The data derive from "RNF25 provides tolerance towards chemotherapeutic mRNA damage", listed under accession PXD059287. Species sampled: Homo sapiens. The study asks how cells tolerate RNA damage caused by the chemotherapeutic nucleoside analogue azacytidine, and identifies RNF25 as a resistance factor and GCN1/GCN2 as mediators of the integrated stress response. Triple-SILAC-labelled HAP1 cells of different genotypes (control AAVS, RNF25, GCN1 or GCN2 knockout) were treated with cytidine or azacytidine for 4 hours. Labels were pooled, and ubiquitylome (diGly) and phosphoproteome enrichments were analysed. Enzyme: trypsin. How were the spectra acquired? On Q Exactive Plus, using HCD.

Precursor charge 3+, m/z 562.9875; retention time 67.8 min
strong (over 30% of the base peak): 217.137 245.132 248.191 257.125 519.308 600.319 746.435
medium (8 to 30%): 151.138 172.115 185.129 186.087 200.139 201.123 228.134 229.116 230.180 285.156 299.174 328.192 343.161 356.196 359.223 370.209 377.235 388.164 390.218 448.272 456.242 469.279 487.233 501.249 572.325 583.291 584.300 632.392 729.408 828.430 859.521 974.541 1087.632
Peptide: MIAGQVLDINLAAEPK[Label:2H(4)] (confidence 0.99)
Mods: a SILAC label on K16
Calculated mass: 1685.9324 Da
Cleavages seen: 12 of 15
From protein: Heterogeneous nuclear ribonucleoproteins C1/C2 (HNRNPC, P07910)
Labelled peaks: 151.14: y1 | 185.13: internal IA | 186.09: internal GQ | 200.14: internal QV-28 | 217.14: a2 | 228.13: internal QV | 230.18: y2-18 | 245.13: b2 | 248.19: y2 | 257.13: internal AGQ | 285.16: internal GQV | 299.17: internal NLA | 343.16: internal DIN | 356.20: internal AGQV | 359.22: y3-18 | 370.21: internal IAGQ | 377.24: y3 | 448.27: y4 | 501.25: b5 | 519.31: y5 | 572.33: a6 | 583.29: b6-17 | 600.32: b6 | 632.39: y6 | 729.41: y7-17 | 746.44: y7 | 828.43: b8 | 859.52: y8 | 974.54: y9 | 1087.63: y10